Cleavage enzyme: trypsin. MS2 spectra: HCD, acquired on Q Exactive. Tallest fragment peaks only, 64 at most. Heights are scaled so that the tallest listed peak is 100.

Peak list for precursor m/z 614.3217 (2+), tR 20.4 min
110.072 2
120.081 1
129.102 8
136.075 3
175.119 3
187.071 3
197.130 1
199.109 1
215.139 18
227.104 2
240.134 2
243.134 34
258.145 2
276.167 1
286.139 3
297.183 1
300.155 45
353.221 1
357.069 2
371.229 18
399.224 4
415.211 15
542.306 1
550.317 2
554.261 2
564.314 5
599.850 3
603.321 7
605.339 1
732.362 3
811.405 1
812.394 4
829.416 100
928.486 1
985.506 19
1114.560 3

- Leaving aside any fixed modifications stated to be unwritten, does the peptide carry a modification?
  No.

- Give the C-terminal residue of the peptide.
  Arginine (R).

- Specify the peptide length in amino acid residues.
  11 residues long.

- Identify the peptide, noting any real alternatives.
    IEGVPENNVTR	99%

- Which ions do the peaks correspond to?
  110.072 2 ?
120.081 1 ?
129.102 8 ?
136.075 3 ?
175.119 3 y1
187.071 3 int. EG
197.130 1 int. VP
199.109 1 int. PE-CO
215.139 18 a2
227.104 2 int. PE
240.134 2 ?
243.134 34 b2
258.145 2 ?
276.167 1 y2
286.139 3 int. EGV
297.183 1 ?
300.155 45 b3
353.221 1 ?
357.069 2 ?
371.229 18 a4
399.224 4 b4
415.211 15 y7(2+)
542.306 1 ?
550.317 2 ?
554.261 2 int. PENNV
564.314 5 ?
599.850 3 ?
603.321 7 y5
605.339 1 ?
732.362 3 y6
811.405 1 y7-H2O
812.394 4 y7-NH3
829.416 100 y7
928.486 1 y8
985.506 19 y9
1114.560 3 ?

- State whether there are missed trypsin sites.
  The peptide contains none.

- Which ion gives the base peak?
  The m/z 829.416 peak is y7, meaning the last 7 residues (PENNVTR), charge 1+.